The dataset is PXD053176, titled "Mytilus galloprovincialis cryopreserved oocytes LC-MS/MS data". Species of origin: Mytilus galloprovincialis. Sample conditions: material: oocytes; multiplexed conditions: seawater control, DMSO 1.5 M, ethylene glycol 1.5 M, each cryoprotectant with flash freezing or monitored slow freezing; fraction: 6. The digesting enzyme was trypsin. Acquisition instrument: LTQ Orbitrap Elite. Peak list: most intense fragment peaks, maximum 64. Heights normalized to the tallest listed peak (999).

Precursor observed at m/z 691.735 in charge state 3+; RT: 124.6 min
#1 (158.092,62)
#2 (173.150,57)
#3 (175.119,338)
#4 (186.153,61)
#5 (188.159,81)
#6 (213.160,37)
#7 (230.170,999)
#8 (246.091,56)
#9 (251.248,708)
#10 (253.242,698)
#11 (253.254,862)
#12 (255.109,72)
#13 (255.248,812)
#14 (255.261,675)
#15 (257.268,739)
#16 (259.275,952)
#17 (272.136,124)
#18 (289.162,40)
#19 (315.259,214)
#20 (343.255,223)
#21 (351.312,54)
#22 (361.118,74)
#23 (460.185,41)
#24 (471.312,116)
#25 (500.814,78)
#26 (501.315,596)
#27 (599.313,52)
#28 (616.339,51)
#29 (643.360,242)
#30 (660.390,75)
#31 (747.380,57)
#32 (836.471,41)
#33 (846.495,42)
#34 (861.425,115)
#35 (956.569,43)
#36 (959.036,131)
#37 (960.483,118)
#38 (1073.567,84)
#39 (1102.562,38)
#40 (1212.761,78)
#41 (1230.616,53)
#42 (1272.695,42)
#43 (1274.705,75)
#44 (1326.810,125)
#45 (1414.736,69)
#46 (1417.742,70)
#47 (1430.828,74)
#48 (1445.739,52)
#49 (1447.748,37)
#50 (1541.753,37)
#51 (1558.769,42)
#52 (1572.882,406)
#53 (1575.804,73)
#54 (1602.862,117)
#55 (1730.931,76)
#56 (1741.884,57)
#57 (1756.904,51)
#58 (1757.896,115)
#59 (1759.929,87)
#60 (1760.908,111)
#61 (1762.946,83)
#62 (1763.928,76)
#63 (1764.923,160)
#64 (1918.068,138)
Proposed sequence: (tmt)-IQGDK(tmt)LVNMDVLNR 0.99
Cleavages seen: 12 of 13; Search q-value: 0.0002; Protein match: Vitellogenin (MGAL_10B083961, A0A8B6F3S5); Position in protein: 1732-1745; Organism: Mytilus galloprovincialis; Residues the ladder does not order: G3-D4
Fragment matches:
158.092: y1-NH3
175.119: y1
230.170: tag ion
272.136: y2-NH3
289.162: y2
315.259: a1
343.255: b1
361.118: internal NMD
460.185: internal VNMD
471.312: b2
500.814: b5(2+)
501.315: y4
599.313: y5-NH3
616.339: y5
643.360: b4
747.380: y6
836.471: b11(2+)
861.425: y7
960.483: y8
1073.567: y9
1212.761: b7
1326.810: b8
1430.828: y10
1572.882: b10
1602.862: y12
1730.931: y13